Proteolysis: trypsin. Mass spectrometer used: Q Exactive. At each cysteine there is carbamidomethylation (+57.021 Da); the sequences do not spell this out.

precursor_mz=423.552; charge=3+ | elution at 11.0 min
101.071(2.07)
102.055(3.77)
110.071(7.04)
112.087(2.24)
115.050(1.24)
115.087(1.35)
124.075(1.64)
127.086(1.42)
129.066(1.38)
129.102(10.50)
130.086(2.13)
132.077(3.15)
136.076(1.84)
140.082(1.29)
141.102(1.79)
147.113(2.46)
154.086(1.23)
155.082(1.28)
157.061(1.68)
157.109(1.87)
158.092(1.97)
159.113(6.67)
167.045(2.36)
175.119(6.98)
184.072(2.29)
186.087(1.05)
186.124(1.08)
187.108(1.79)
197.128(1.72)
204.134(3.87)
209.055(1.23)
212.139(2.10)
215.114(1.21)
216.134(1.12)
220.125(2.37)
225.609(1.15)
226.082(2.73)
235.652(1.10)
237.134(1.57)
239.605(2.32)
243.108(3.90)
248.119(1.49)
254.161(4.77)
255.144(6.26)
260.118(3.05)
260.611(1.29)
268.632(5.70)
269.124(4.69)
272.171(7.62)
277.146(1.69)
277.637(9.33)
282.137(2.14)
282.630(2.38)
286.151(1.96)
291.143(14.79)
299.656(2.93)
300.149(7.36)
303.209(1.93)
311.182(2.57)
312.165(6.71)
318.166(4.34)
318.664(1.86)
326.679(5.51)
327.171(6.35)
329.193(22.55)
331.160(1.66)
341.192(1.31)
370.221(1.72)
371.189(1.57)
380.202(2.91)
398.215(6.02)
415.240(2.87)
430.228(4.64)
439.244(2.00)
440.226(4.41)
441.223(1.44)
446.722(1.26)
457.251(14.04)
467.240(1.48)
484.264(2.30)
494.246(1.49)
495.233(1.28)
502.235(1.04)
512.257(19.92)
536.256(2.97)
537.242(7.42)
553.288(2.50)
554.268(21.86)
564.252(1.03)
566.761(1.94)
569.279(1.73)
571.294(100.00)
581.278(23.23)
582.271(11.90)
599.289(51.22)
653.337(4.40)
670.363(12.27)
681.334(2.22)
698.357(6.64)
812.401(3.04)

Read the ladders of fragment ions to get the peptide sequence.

The precursor sits at m/z 423.552 with charge 3+, so the neutral mass is 1267.634 Da.

y series read C-terminus first; origin at water plus a proton (19.018):
y1 175.119: +156.101 = R
y2 272.171: +97.052 = P
y3 329.193: +57.022 = G
y4 457.251: +128.058 = Q
y5 571.294: +114.043 = N
y6 670.363: +99.069 = V
Taking the last y ion from MH+ leaves 598.28 = a gap of unknown composition

b ladder (N-terminus first), start = proton (1.007):
b2 254.161: +253.154 = a gap that may be P + R (this step gives no order)
b3 311.182: +57.021 = G
b4 398.215: +87.033 = S
b5 512.257: +114.042 = N
b6 599.289: +87.032 = S
b7 698.357: +99.068 = V
b8 812.401: +114.044 = N

That gives {253.154}GSNSVNQGPR; these steps do not settle the rest.

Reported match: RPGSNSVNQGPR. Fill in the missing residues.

RP weighs 253.154, for the gap of 253.154.
Calculated mass 1267.638 Da; observed 1267.634 Da.

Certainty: 99%
Fragment ions: immonium Q = 101.071, immonium R-NH3 = 112.087, int(PG-CO) = 127.086, int(PG) = 155.082, y1-H2O = 157.109, y1-NH3 = 158.092, int(SV-CO) = 159.113, y1 = 175.119, int(QG) = 186.087, int(SV) = 187.108, int(NQ-CO) = 215.114, b2-NH3 = 237.134, int(NQ) = 243.108, b5-NH3++ = 248.119, b2 = 254.161, y2-NH3 = 255.144, y2 = 272.171, y5-NH3++ = 277.637, y5++ = 286.151, b6-H2O++ = 291.143, b6++ = 300.149, b3 = 311.182, y3-NH3 = 312.165, y6-NH3++ = 327.171, y3 = 329.193, a4 = 370.221, b4-H2O = 380.202, b4 = 398.215, y4-NH3 = 440.226, y4 = 457.251, a5 = 484.264, b5-H2O = 494.246, b5-NH3 = 495.233, b5 = 512.257, y5-NH3 = 554.268, y5 = 571.294, b6-H2O = 581.278, b6 = 599.289, y6-NH3 = 653.337, y6 = 670.363, b7-NH3 = 681.334, b7 = 698.357, b8 = 812.401